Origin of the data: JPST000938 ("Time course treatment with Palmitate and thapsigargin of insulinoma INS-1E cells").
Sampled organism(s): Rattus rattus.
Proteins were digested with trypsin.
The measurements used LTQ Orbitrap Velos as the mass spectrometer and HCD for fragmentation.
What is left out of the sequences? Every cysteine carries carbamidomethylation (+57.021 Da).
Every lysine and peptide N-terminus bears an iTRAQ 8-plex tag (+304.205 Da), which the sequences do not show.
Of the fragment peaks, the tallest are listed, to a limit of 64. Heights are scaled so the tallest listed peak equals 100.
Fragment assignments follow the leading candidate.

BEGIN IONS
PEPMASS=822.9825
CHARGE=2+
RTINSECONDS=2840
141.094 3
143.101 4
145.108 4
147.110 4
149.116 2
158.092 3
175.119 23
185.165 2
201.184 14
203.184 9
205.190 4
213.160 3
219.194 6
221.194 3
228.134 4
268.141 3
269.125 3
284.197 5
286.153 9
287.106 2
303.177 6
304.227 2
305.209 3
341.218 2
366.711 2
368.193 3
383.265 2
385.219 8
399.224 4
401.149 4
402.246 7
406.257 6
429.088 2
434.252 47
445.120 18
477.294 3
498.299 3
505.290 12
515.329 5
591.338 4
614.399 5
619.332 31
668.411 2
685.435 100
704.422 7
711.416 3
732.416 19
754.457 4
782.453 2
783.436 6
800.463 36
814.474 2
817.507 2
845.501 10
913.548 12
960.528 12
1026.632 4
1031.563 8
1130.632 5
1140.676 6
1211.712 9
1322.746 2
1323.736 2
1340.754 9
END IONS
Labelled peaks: 175.119 = y1, 303.177 = y2, 402.246 = y3, 515.329 = y4, 614.399 = y5, 685.435 = y6, 800.463 = y7, 913.548 = y8, 1026.632 = y9, 1140.676 = y10, 1211.712 = y11, 434.252 = b1, 505.290 = b2, 619.332 = b3, 732.416 = b4, 845.501 = b5, 960.528 = b6, 1031.563 = b7, 1130.632 = b8, 158.092 = y1-NH3, 286.153 = y2-NH3, 385.219 = y3-NH3, 498.299 = y4-NH3, 668.411 = y6-NH3, 783.436 = y7-NH3, 406.257 = a1, 477.294 = a2, 591.338 = a3, 704.422 = a4, 817.507 = a5, 814.474 = parent-NH3 2+, 185.165 = internal-VI-CO, 213.160 = internal-VI, 228.134 = internal-NL, 284.197 = internal-AVI, 341.218 = internal-NLL, 383.265 = internal-AVIV, 399.224 = internal-LN[+0.9840]AV, 305.209 = intact tag
Top candidate: EANLLN[+0.9840]AVIVQR
Chance of being right: 0.99
Lower-ranked matches: none in contention
Calculated monoisotopic mass: 1643.9513 Da | Error: -0.5 ppm | Measured neutral mass: 1643.950 Da | Order not fixed by the main ion series: none